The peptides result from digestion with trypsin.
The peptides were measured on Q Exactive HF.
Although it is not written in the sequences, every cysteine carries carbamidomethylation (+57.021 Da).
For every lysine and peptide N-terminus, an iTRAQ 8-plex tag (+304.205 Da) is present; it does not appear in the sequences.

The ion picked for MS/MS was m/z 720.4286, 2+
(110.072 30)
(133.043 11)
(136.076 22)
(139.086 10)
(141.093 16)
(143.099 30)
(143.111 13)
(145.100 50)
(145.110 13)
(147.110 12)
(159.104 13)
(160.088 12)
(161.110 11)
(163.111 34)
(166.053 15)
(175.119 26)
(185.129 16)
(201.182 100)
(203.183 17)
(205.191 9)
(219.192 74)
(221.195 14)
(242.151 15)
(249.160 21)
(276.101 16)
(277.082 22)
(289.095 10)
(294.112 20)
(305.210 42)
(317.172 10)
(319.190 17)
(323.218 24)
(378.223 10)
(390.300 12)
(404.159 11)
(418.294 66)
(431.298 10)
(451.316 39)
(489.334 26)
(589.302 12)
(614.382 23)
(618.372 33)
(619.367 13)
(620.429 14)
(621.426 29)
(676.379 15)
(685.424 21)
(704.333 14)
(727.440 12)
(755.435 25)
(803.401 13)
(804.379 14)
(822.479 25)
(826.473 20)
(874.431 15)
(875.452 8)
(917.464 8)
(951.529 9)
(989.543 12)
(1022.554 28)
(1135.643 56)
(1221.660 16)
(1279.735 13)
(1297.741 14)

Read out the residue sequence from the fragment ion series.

The uncharged mass of the precursor at m/z 720.4286 (2+) is 1438.843 Da.

y ions, from the C-terminus, starting at water plus a proton (19.018):
y1 451.316: +432.298 = K(+304.21)
y2 614.382: +163.066 = Y
y3 685.424: +71.042 = A
y4 822.479: +137.055 = H
y5 951.529: +129.050 = E
y6 1022.554: +71.025 = A
Spacing between the final y ion and MH+: 417.30 = L/I with the terminal +304.21

Take a proton (1.007) as the start and read the b series from the N-terminus:
b1 418.294: +417.287 = L/I with the terminal +304.21
b2 489.334: +71.040 = A
b3 618.372: +129.038 = E
b4 755.435: +137.063 = H
b5 826.473: +71.038 = A
b6 989.543: +163.070 = Y
From the final b ion to the full peptide (MH+, water subtracted): 432.30 = K(+304.21)

Answer: the peptide is IAEHAYK, with calculated mass 1438.839 Da. Note that the steps do not separate L from I.

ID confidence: firm
Annotated peaks: y(1) (451.316), y(2) (614.382), y(3) (685.424), y(4) (822.479), y(5) (951.529), y(6) (1022.554), b(1) (418.294), b(2) (489.334), b(3) (618.372), b(4) (755.435), b(4)++ (378.223), b(5) (826.473), b(6) (989.543), a(1) (390.300), a(4) (727.440), immonium H (110.072), immonium Y (136.076), intact tag (305.210)